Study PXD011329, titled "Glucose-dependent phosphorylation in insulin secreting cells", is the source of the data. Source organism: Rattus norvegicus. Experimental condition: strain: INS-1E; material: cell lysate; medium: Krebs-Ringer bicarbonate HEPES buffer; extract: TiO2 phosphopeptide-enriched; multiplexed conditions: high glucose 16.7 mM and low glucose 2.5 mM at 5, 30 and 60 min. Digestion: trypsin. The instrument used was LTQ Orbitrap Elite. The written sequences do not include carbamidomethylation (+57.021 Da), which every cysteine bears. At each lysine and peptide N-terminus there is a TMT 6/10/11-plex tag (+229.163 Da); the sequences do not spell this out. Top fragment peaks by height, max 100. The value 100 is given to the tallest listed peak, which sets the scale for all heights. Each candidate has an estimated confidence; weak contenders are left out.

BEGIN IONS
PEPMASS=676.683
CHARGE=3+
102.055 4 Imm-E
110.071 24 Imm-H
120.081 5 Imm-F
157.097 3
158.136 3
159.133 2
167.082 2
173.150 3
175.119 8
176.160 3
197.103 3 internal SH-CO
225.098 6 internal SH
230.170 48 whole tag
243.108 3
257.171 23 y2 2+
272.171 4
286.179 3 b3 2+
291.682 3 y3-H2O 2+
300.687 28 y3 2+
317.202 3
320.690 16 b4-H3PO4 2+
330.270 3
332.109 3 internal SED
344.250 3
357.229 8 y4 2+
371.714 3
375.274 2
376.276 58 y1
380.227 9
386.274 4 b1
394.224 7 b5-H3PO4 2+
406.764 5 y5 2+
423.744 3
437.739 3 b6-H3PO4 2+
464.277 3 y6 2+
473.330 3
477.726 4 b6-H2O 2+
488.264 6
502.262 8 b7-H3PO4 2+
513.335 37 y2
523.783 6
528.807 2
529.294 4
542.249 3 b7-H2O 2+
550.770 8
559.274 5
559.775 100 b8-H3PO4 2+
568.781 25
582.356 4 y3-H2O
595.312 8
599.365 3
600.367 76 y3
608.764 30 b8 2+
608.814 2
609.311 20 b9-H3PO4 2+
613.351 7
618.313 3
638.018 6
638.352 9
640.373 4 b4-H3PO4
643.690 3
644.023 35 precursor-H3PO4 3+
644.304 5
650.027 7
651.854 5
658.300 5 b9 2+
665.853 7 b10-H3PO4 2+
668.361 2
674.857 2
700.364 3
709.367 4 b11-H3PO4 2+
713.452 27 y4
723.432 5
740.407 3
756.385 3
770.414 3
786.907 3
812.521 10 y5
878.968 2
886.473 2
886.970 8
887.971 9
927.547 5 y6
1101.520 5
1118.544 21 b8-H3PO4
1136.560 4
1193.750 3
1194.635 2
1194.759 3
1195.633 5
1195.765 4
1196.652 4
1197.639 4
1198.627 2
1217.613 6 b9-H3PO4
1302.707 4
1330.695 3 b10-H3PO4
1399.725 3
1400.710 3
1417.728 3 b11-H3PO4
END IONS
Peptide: RQGS[Phospho]FSEDVISHK
Confidence: 99%
Modifications: phosphorylation on S4; Elemental formula: C79[13C]8H141N22[15N]2O29P; Theoretical neutral mass: 2027.0243 Da; Share of listed intensity explained: 72%; Protein's organism: Rattus norvegicus; Neutral mass: 2027.027 Da; Order taken from the database: Q2-G3, S4-E7